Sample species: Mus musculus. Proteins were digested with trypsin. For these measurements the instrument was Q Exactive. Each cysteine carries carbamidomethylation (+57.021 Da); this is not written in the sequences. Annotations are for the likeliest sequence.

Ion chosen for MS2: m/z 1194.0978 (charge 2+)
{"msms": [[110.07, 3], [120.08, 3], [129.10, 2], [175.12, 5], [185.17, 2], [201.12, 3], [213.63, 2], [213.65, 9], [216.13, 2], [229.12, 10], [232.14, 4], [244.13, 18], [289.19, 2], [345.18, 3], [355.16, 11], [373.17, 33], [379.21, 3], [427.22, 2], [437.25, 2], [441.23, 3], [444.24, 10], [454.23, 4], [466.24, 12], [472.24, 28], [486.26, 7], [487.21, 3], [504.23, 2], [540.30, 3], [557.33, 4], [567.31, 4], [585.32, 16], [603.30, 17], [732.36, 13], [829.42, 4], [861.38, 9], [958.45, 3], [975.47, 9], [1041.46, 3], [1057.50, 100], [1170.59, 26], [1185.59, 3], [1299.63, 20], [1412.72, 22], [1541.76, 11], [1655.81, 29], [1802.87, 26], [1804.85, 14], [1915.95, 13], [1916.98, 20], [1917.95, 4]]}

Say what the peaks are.
175.12 [y(1)+ +R] | 232.14 [y(2)+ +G] | 379.21 [y(3)+ +F] | 466.24 [y(4)+ +S] | 603.30 [y(5)+ +H] | 861.38 [y(7)+ +EE] | 1057.50 [y(9)+ +PV] | 1170.59 [y(10)+ +I] | 1299.63 [y(11)+ +E] | 1412.72 [y(12)+ +L] | 1541.76 [y(13)+ +E] | 1655.81 [y(14)+ +N] | 1802.87 [y(15)+ +F] | 1915.95 [y(16)+ +L] | 244.13 [b(3)+ +SGV] | 373.17 [b(4)+ +E] | 472.24 [b(5)+ +V] | 585.32 [b(6)+ +L] | 975.47 [b(9)+ +FNE] | 355.16 [b(4)-H2O+] | 454.23 [b(5)-H2O+] | 567.31 [b(6)-H2O+] | 958.45 [b(9)-NH3+] | 216.13 [a(3)+] | 345.18 [a(4)+] | 444.24 [a(5)+] | 557.33 [a(6)+] | 1185.59 [precursor-NH3++] | 201.12 [internal VE-CO] | 229.12 [internal VE] | 110.07 [Imm-H] | 120.08 [Imm-F]

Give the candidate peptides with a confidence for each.
SGVEVLFNELEIPVEEHSFGR 0.99